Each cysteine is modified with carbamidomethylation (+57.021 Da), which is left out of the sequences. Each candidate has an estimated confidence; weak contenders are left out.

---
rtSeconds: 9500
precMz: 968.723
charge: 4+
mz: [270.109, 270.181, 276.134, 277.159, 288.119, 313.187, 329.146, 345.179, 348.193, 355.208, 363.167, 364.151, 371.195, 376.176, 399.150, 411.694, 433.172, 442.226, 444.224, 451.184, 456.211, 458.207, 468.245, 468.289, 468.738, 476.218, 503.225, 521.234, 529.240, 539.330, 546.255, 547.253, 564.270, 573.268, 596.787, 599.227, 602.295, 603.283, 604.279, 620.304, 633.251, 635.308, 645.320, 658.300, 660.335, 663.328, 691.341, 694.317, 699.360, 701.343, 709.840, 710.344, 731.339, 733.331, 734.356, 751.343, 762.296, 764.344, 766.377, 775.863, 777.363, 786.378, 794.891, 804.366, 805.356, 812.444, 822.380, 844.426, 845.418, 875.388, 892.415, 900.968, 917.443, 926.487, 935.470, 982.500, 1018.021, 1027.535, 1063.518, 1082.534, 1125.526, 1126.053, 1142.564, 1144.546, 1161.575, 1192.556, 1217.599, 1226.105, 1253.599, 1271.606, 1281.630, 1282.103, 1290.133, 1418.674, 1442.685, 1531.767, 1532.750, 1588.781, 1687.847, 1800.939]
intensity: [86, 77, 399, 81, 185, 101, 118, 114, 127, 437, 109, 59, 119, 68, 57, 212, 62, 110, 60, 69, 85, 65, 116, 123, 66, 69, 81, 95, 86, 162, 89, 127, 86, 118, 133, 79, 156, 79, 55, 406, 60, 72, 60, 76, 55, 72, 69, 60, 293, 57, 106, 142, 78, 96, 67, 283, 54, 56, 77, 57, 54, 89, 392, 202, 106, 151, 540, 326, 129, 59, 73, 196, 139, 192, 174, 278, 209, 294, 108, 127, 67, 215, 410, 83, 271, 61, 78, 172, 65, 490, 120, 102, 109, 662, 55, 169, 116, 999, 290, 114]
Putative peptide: LRFQSSAVM(+15.99)ALQEACEAYLVGLFEDTNLCAIHAK
How sure: confident
Modifications: oxidation on M9
Molecular formula: C169H267N45O53S3
Monoisotopic mass: 3870.8743 Da
Matched intensity: 54%
Neutral mass: 3870.863 Da
Order not fixed by the main ion series: R2-C15, H32-K34
Explained peaks:
y3	355.208
y4	468.289
y5	539.330
y6	699.360
y7	812.444
y8	926.487
y9	1027.535
y10	1142.564
y11	1271.606
y12	1418.674
y12 2+	709.840
y13	1531.767
y13 2+	766.377
y14	1588.781
y14 2+	794.891
y15	1687.847
y15 2+	844.426
y16	1800.939
y16 2+	900.968
y17 2+	982.500
y18 2+	1018.021
y19 2+	1082.534
y33 3+	1253.599
y10-NH3	1125.526
y14-NH3 2+	786.378
LVG internal	270.181
FQ internal	276.134
ALQ internal	313.187
QEA internal	329.146
SSAV internal	345.179
AYL internal	348.193
FQS internal	363.167
EAY internal	364.151
LQE internal	371.195
ALQE internal	442.226
y12 2+ isotope	710.344

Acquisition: Derived from Mus musculus. Sample details: strain: 4T1; tumor type: breast cancer; extract: membrane-enriched fraction. The peptides come from proteins digested with trypsin. Acquisition: HCD on Q Exactive.